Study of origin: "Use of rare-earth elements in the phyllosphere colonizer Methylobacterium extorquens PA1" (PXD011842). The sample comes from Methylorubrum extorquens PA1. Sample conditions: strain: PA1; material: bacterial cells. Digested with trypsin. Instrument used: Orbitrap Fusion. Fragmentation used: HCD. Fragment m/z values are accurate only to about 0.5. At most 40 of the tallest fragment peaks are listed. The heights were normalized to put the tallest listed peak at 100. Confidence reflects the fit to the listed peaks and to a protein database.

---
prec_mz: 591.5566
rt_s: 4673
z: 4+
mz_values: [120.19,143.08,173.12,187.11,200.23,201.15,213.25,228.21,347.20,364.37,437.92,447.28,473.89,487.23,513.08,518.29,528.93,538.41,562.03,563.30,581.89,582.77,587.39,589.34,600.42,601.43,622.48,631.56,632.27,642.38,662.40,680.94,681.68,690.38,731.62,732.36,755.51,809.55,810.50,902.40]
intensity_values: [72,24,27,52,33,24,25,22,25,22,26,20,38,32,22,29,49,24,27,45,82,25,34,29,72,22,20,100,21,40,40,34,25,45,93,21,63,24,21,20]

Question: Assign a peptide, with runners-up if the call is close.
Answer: GLAREDLFTVVSEHFVTDTAR
Probability correct: 99%

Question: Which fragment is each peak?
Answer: y3 (347.20), y5 (563.30), y6 (662.40), y7 (809.55), y8++ (473.89), y9++ (538.41), y10++ (581.89), y11++ (631.56), y12++ (680.94), y13++ (731.62), b6 (642.38), b7 (755.51), b8 (902.40), y2-H2O (228.21), y11-H2O++ (622.48), a2 (143.08), p-H2O++++ (587.39), immonium F (120.19)